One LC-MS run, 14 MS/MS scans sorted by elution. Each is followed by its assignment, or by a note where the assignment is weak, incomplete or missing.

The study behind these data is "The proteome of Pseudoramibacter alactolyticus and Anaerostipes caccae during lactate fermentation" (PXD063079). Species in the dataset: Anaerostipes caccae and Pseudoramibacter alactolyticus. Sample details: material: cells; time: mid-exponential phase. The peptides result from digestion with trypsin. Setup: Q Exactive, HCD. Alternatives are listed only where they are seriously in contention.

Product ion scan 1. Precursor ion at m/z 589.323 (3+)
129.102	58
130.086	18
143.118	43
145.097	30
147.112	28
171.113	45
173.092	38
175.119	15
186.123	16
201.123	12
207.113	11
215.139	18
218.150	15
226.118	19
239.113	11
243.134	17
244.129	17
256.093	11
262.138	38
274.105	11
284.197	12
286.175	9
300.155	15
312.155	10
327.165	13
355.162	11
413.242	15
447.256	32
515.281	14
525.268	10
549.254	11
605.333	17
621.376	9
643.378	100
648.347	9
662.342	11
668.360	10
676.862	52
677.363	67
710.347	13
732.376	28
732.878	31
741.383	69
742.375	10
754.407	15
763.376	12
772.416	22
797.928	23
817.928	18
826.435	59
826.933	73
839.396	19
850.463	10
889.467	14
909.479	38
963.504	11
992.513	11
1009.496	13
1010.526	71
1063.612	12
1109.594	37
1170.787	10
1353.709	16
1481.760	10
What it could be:
  IGIEGSVVTHEPVGKDK at M+1 | 0.99
Cleavages seen: 13 of 16; Protein's organism: Pseudoramibacter alactolyticus
Annotated peaks: 129.102 -> y1-18, 130.086 -> y1-17, 143.118 -> a2, 147.112 -> y1, 171.113 -> b2, 186.123 -> internal GK, 201.123 -> internal VT, 215.139 -> internal IE-28, 239.113 -> internal TH, 243.134 -> internal IE, 244.129 -> y2-18, 256.093 -> internal EGS-18, 262.138 -> y2, 274.105 -> internal EGS, 284.197 -> b3, 286.175 -> internal SVV, 300.155 -> internal GIE, 413.242 -> b4, 447.256 -> y4, 643.378 -> y6, 648.347 -> y12^2+, 676.862 -> y13^2+, 677.363 -> y13^2+ isotope, 732.376 -> y14-18^2+, 732.878 -> y14-18^2+ isotope, 741.383 -> y14^2+, 754.407 -> y7-18, 772.416 -> y7, 797.928 -> y15^2+, 817.928 -> y16-17^2+, 826.435 -> y16^2+, 826.933 -> y16^2+ isotope, 909.479 -> y8, 992.513 -> y9-18, 1010.526 -> y9, 1109.594 -> y10, 1481.760 -> y14

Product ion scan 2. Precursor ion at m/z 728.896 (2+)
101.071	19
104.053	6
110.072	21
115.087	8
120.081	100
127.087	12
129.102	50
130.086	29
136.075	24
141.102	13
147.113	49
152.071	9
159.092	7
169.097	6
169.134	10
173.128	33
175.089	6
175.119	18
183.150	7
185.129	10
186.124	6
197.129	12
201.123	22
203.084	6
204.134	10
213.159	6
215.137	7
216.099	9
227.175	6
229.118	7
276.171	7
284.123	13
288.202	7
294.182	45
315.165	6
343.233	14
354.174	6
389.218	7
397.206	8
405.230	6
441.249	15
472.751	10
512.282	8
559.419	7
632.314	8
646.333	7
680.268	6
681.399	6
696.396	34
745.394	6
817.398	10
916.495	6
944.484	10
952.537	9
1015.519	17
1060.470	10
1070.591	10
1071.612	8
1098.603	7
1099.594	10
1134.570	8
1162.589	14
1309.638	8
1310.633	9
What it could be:
  RTNM[+15.9949]ILQAAFFK at M+1 | 0.99
Cleavages seen: 6 of 11; Protein's organism: Pseudoramibacter alactolyticus
Annotated peaks: 101.071 -> Q immonium, 104.053 -> M immonium, 120.081 -> F immonium, 129.102 -> y1-18, 130.086 -> y1-17, 147.113 -> y1, 276.171 -> y2-18, 294.182 -> y2, 441.249 -> y3, 472.751 -> b8^2+, 512.282 -> y4, 632.314 -> b5, 646.333 -> b11-18^2+, 681.399 -> b6-64, 745.394 -> b6, 916.495 -> a8, 944.484 -> b8, 1015.519 -> b9, 1098.603 -> b10-64, 1162.589 -> b10, 1309.638 -> b11, 1310.633 -> b11 isotope

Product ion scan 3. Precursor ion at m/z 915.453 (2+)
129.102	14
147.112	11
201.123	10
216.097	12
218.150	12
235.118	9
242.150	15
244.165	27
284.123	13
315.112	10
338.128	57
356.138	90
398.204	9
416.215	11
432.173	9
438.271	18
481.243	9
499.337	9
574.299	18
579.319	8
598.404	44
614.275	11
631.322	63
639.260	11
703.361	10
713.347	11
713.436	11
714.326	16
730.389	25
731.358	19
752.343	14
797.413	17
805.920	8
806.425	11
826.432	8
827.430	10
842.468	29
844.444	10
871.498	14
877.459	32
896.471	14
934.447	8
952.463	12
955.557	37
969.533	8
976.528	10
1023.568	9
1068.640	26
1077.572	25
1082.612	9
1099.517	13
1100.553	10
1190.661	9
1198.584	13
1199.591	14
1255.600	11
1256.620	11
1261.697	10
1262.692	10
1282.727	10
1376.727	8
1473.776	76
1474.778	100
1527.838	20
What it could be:
  SMHPDALTVFVGPC[+57.0215]VAK at M+1 | 0.90
Cleavages seen: 13 of 16; Protein's organism: Pseudoramibacter alactolyticus
Annotated peaks: 129.102 -> y1-18, 147.112 -> y1, 201.123 -> y2-17, 218.150 -> y2, 235.118 -> internal HP, 284.123 -> internal PDA, 315.112 -> internal GPC[+57.0215], 338.128 -> b3-18, 356.138 -> b3, 574.299 -> y5, 631.322 -> y6, 639.260 -> b6, 730.389 -> y7, 752.343 -> b7, 797.413 -> y15-17^2+, 805.920 -> y15^2+, 806.425 -> y15^2+ isotope, 877.459 -> y8, 934.447 -> b9-18, 952.463 -> b9, 976.528 -> y9, 1077.572 -> y10, 1099.517 -> b10, 1190.661 -> y11, 1198.584 -> b11, 1199.591 -> b11 isotope, 1255.600 -> b12, 1261.697 -> y12, 1262.692 -> y12 isotope, 1376.727 -> y13, 1473.776 -> y14, 1474.778 -> y14 isotope

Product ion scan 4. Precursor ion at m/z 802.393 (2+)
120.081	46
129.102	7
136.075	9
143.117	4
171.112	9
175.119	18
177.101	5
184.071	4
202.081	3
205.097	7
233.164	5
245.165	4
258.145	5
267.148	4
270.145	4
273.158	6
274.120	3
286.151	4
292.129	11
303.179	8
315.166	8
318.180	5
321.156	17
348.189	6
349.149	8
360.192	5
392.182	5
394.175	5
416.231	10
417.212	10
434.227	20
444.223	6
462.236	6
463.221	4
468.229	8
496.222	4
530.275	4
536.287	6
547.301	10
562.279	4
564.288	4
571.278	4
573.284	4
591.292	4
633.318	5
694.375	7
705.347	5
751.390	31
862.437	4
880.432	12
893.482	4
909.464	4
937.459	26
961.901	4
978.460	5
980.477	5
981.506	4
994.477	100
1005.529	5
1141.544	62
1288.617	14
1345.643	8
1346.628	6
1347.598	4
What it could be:
  LGSGFFGGEGFIMQR at M+1 | 0.99
Cleavages seen: 12 of 14; Protein's organism: Pseudoramibacter alactolyticus
Annotated peaks: 120.081 -> F immonium, 143.117 -> a2, 171.112 -> b2, 175.119 -> y1, 177.101 -> internal GF-28, 184.071 -> internal GSG-18, 202.081 -> internal GSG, 205.097 -> internal GF, 258.145 -> b3, 274.120 -> internal SGF-18, 286.151 -> y2-17, 292.129 -> internal SGF, 303.179 -> y2, 315.166 -> b4, 318.180 -> internal GFI, 349.149 -> internal GSGF, 444.223 -> b5-18, 462.236 -> b5, 530.275 -> y4-17, 547.301 -> y4, 562.279 -> y10-18^2+, 571.278 -> y10^2+, 591.292 -> b6-18, 694.375 -> y5, 751.390 -> y6, 862.437 -> y7-18, 880.432 -> y7, 937.459 -> y8, 994.477 -> y9, 1141.544 -> y10, 1288.617 -> y11, 1345.643 -> y12

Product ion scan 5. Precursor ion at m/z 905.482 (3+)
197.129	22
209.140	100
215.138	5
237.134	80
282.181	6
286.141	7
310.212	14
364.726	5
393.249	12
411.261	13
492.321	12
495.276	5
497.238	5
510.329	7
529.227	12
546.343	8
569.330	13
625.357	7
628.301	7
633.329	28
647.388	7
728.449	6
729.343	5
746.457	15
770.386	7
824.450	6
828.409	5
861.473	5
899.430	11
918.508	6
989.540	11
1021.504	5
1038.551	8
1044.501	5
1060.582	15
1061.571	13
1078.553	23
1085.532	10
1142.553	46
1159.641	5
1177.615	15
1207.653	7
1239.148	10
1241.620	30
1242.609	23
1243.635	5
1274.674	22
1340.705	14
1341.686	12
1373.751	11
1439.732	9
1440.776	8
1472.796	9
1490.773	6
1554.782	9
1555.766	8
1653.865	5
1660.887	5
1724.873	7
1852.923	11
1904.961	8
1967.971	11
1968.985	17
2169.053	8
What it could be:
  HVPVITVN[+0.9840]GAAVDVVVGSVEHPM[+15.9949]LEK at M+1 | 0.90
Cleavages seen: 17 of 25; Protein's organism: Pseudoramibacter alactolyticus
Annotated peaks: 197.129 -> internal VP, 209.140 -> a2, 215.138 -> internal IT, 237.134 -> b2, 286.141 -> internal AVD, 310.212 -> internal PVI, 364.726 -> b7-18^2+, 411.261 -> internal PVIT, 495.276 -> b10^2+, 510.329 -> internal PVITV, 546.343 -> b5, 569.330 -> y5-64, 625.357 -> internal PVITVN[+0.9840], 633.329 -> y5, 647.388 -> b6, 728.449 -> b7-18, 746.457 -> b7, 770.386 -> y6, 861.473 -> b8, 899.430 -> y7, 918.508 -> b9, 989.540 -> b10, 1060.582 -> b11, 1078.553 -> y10-64, 1085.532 -> y9, 1142.553 -> y10, 1159.641 -> b12, 1177.615 -> y11-64, 1239.148 -> y24^2+, 1241.620 -> y11, 1274.674 -> b13, 1340.705 -> y12, 1373.751 -> b14, 1472.796 -> b15, 1554.782 -> y14, 1653.865 -> y15, 1660.887 -> y16-64, 1724.873 -> y16, 1852.923 -> y18, 1967.971 -> y19, 1968.985 -> y19 isotope

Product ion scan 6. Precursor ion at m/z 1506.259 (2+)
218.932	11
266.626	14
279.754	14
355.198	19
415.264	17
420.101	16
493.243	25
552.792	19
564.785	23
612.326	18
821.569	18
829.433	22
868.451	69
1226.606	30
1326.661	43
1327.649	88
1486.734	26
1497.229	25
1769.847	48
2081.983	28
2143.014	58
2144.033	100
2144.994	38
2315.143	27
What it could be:
  TKEPGALGNPLYEDVVTSFYAEKEQPK at M+1 | 0.60
Annotated peaks: 355.198 -> y3-17, 612.326 -> y5-17, 829.433 -> y7, 868.451 -> b9, 1226.606 -> y10, 1326.661 -> y24^2+, 1327.649 -> y11, 1497.229 -> precursor-17^2+, 1769.847 -> y15

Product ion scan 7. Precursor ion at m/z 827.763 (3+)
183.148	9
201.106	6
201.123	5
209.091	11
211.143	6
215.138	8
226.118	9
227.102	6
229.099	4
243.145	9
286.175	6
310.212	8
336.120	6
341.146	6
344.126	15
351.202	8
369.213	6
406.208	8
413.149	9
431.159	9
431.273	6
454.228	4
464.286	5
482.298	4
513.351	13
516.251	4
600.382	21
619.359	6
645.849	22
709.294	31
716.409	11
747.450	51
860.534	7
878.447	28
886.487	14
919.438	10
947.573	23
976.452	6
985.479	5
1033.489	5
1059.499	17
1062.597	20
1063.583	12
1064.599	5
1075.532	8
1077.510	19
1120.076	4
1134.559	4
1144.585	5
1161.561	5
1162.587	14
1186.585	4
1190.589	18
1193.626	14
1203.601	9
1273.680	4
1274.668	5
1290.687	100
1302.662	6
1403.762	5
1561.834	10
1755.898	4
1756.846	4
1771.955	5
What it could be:
  NKYDGMPIGTLPMDSIFSPIRK at M+1 | 0.99
Cleavages seen: 14 of 21; Protein's organism: Pseudoramibacter alactolyticus
Annotated peaks: 183.148 -> internal PI-28, 201.106 -> internal MP-28, 201.123 -> internal SI, 211.143 -> internal PI, 215.138 -> internal TL, 226.118 -> b2-17, 229.099 -> internal MP, 243.145 -> b2, 336.120 -> internal YDG, 344.126 -> internal PMD, 369.213 -> internal PIGT, 406.208 -> b3, 431.159 -> internal PMDS, 482.298 -> internal PIGTL, 513.351 -> y4, 600.382 -> y5, 645.849 -> y11^2+, 709.294 -> b6, 747.450 -> y6, 860.534 -> y7, 886.487 -> y16^2+, 919.438 -> b8, 947.573 -> y8, 976.452 -> b9, 1059.499 -> b10-18, 1062.597 -> y9, 1077.510 -> b10, 1162.587 -> a11, 1190.589 -> b11, 1193.626 -> y10, 1273.680 -> y11-17, 1290.687 -> y11, 1403.762 -> y12, 1561.834 -> y14, 1771.955 -> y16

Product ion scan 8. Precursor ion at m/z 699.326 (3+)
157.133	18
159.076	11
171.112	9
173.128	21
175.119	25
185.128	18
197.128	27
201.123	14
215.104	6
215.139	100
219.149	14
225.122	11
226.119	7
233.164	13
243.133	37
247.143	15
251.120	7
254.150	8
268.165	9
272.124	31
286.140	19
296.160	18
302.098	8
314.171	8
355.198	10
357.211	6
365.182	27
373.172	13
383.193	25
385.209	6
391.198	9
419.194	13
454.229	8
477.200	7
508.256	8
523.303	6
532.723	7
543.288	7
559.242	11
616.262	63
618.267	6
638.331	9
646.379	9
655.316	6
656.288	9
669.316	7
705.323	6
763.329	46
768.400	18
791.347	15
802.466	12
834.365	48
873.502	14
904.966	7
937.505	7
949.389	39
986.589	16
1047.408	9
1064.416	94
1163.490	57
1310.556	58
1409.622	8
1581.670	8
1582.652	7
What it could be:
  ELASLGDVFVDDAFGSC[+57.0215]HR at M+1 | 0.99
Cleavages seen: 13 of 18; Protein's organism: Pseudoramibacter alactolyticus
Annotated peaks: 157.133 -> internal LA-28, 159.076 -> internal AS, 171.112 -> internal LG, 173.128 -> internal SL-28, 175.119 -> y1, 185.128 -> internal LA, 201.123 -> internal SL, 215.104 -> internal DV, 215.139 -> a2, 219.149 -> internal VF-28, 225.122 -> b2-18, 243.133 -> b2, 247.143 -> internal VF, 272.124 -> internal GDV, 286.140 -> internal LGD, 296.160 -> b3-18, 302.098 -> internal DDA, 314.171 -> b3, 373.172 -> internal SLGD, 383.193 -> b4-18, 385.209 -> internal LGDV, 419.194 -> internal GDVF, 477.200 -> internal FVDD, 559.242 -> y4, 616.262 -> y5, 705.323 -> y12^2+, 763.329 -> y6, 791.347 -> y14^2+, 834.365 -> y7, 949.389 -> y8, 1064.416 -> y9, 1163.490 -> y10, 1310.556 -> y11, 1409.622 -> y12, 1581.670 -> y14

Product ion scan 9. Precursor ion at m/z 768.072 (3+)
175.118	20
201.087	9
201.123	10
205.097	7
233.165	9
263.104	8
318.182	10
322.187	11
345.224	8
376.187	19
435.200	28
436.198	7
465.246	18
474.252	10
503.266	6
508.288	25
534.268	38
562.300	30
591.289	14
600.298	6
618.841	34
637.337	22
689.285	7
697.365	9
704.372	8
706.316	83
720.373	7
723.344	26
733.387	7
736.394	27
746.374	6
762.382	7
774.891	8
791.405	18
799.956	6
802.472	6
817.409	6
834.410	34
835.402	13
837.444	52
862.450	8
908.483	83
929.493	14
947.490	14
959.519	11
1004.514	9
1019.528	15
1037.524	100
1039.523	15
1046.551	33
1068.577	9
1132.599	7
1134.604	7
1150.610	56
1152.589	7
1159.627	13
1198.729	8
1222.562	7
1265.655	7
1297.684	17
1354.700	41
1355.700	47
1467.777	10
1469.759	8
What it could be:
  RYDVGDKLGFLEATVEYGLR at M+1 | 0.99
Cleavages seen: 16 of 19; Protein's organism: Pseudoramibacter alactolyticus
Annotated peaks: 175.118 -> y1, 201.087 -> internal EA, 201.123 -> internal TV, 205.097 -> internal GF, 318.182 -> internal LGF, 345.224 -> y3, 435.200 -> b3, 465.246 -> b8-18^2+, 474.252 -> b8^2+, 508.288 -> y4, 534.268 -> b4, 591.289 -> b5, 637.337 -> y5, 689.285 -> b6-17, 697.365 -> b12^2+, 706.316 -> b6, 736.394 -> y6, 774.891 -> b14-17^2+, 834.410 -> b7, 837.444 -> y7, 908.483 -> y8, 929.493 -> b8-18, 947.490 -> b8, 1004.514 -> b9, 1019.528 -> y9-18, 1037.524 -> y9, 1132.599 -> y10-18, 1150.610 -> y10, 1297.684 -> y11, 1354.700 -> y12, 1355.700 -> y12 isotope, 1467.777 -> y13

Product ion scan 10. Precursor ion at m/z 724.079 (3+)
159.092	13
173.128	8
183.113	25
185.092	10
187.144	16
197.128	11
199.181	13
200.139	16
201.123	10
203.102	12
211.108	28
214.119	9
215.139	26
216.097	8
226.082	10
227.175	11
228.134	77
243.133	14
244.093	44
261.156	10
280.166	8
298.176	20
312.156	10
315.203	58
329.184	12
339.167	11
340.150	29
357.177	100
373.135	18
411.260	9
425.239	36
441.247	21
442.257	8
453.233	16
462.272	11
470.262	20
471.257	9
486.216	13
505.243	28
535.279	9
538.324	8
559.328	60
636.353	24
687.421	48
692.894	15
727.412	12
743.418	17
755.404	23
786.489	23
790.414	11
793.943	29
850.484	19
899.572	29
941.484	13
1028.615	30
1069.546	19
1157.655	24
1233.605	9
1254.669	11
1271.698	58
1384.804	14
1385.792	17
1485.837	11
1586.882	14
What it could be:
  LNELLTTINEELVKPFPAK at M+1 | 0.99
Cleavages seen: 15 of 18; Protein's organism: Pseudoramibacter alactolyticus
Annotated peaks: 185.092 -> internal TT-18, 187.144 -> internal LT-28, 197.128 -> internal LT-18, 199.181 -> internal LL-28, 200.139 -> a2, 201.123 -> y2-17, 203.102 -> internal TT, 211.108 -> b2-17, 215.139 -> internal LT, 216.097 -> internal NE-28, 226.082 -> internal NE-18, 227.175 -> internal LL, 228.134 -> b2, 243.133 -> internal EL, 244.093 -> internal NE, 280.166 -> y5^2+, 298.176 -> y3-17, 315.203 -> y3, 329.184 -> a3, 339.167 -> b3-18, 340.150 -> b3-17, 357.177 -> b3, 373.135 -> internal NEE, 453.233 -> b4-17, 462.272 -> y4, 470.262 -> b4, 486.216 -> internal INEE, 559.328 -> y5, 636.353 -> y11^2+, 687.421 -> y6, 692.894 -> y12^2+, 743.418 -> y13^2+, 786.489 -> y7, 793.943 -> y14^2+, 850.484 -> y15^2+, 899.572 -> y8, 1028.615 -> y9, 1157.655 -> y10, 1254.669 -> y11-17, 1271.698 -> y11, 1485.837 -> y13, 1586.882 -> y14

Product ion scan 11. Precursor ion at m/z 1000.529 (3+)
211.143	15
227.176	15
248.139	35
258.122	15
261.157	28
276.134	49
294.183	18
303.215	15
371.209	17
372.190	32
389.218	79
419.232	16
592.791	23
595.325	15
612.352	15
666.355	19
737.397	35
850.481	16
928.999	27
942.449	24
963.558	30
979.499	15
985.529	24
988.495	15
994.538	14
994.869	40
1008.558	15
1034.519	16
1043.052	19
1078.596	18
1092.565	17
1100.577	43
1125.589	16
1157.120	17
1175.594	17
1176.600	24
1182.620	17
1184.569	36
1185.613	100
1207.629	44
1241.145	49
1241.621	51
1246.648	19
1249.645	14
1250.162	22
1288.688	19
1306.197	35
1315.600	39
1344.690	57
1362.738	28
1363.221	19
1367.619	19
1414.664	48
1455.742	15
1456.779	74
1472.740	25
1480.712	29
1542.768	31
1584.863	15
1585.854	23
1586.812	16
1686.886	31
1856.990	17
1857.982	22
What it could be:
  NAGLRDWELEMVKPLVETAYHTLANK at M+1 | 0.85
Cleavages seen: 7 of 25; Protein's organism: Pseudoramibacter alactolyticus
Annotated peaks: 248.139 -> b5-17^2+, 261.157 -> y2, 592.791 -> b10^2+, 666.355 -> y6-17, 942.449 -> b8, 1184.569 -> b10, 1246.648 -> y11, 1315.600 -> b11, 1414.664 -> b12, 1456.779 -> y13, 1542.768 -> b13, 1584.863 -> y14, 1585.854 -> y14 isotope

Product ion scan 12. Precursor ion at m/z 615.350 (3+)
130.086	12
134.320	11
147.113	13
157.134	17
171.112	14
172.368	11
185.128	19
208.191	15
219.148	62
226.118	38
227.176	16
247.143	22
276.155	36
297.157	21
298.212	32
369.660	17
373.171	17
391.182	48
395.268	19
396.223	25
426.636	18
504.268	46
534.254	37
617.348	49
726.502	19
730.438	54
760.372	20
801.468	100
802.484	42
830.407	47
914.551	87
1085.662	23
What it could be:
  VFADTPQAVLALILDEK at M+1 | 0.99
Cleavages seen: 11 of 16; Protein's organism: Pseudoramibacter alactolyticus
Annotated peaks: 130.086 -> y1-17, 147.113 -> y1, 157.134 -> internal LA-28, 171.112 -> internal AV, 185.128 -> internal LA, 219.148 -> a2, 226.118 -> internal PQ, 227.176 -> internal LI, 247.143 -> b2, 276.155 -> y2, 297.157 -> internal PQA, 298.212 -> internal LAL, 373.171 -> y3-18, 391.182 -> y3, 396.223 -> internal PQAV, 504.268 -> y4, 534.254 -> b5, 617.348 -> y5, 730.438 -> y6, 801.468 -> y7, 830.407 -> b8, 914.551 -> y8

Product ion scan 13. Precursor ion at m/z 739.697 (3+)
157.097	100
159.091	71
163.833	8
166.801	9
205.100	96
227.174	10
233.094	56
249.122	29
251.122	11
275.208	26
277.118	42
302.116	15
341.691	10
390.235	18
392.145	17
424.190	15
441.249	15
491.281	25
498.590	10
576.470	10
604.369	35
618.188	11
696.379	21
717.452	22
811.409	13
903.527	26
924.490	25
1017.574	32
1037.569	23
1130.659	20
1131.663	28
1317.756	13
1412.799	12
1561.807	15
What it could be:
  TMFEFEDWLNWILTDKK at M+1 | 0.99
Cleavages seen: 9 of 16; Protein's organism: Pseudoramibacter alactolyticus
Annotated peaks: 159.091 -> W immonium, 205.100 -> a2, 227.174 -> internal IL, 233.094 -> b2, 249.122 -> internal FE-28, 275.208 -> y2, 277.118 -> internal FE, 302.116 -> internal DW, 390.235 -> y3, 392.145 -> internal FED, 424.190 -> internal FEF, 491.281 -> y4, 604.369 -> y5, 717.452 -> y6, 903.527 -> y7, 1017.574 -> y8, 1130.659 -> y9, 1131.663 -> y9 isotope

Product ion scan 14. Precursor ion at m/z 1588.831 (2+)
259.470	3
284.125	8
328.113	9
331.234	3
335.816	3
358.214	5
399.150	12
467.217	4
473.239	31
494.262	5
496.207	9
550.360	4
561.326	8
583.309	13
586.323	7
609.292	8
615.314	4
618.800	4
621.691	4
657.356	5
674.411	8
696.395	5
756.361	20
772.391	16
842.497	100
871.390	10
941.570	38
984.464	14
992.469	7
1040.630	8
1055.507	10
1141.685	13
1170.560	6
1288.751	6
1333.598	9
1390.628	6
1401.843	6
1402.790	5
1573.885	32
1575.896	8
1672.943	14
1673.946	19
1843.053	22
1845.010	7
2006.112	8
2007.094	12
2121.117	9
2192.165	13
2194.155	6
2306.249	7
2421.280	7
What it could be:
  DPDAPIFDIADYGIVGDLFTVVPALTEAIK at M+1 | 0.99
Cleavages seen: 22 of 29; Protein's organism: Pseudoramibacter alactolyticus
Annotated peaks: 284.125 -> internal PDA, 328.113 -> b3, 331.234 -> y3, 358.214 -> internal PIF, 399.150 -> b4, 473.239 -> internal PIFD, 494.262 -> internal PDAPI, 496.207 -> b5, 561.326 -> y5, 583.309 -> internal PALTEA, 586.323 -> internal PIFDI, 609.292 -> b6, 674.411 -> y6, 756.361 -> b7, 842.497 -> y8, 871.390 -> b8, 941.570 -> y9, 984.464 -> b9, 1040.630 -> y10, 1055.507 -> b10, 1141.685 -> y11, 1288.751 -> y12, 1333.598 -> b12, 1390.628 -> b13, 1401.843 -> y13, 1573.885 -> y15, 1672.943 -> y16, 1673.946 -> y16 isotope, 1843.053 -> y18, 2006.112 -> y19, 2121.117 -> y20, 2192.165 -> y21